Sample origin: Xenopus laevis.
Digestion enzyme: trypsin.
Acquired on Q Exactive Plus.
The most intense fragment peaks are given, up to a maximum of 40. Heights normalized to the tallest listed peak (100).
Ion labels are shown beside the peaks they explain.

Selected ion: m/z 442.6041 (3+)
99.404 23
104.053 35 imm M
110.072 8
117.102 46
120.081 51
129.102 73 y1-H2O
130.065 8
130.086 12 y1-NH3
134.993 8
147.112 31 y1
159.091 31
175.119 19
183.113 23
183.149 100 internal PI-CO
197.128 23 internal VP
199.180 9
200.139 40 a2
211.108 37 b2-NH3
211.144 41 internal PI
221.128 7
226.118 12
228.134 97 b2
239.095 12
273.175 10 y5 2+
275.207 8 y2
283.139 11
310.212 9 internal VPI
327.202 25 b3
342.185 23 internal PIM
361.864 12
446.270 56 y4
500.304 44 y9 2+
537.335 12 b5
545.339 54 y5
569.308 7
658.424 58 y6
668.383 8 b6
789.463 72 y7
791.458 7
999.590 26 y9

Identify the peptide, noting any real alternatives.
1) VQVPIMLVGNKK | 99%

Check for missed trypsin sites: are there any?
Count: 1. Location: after K11.

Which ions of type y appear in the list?
y1, y2, y4, y5, y6, y7 and y9.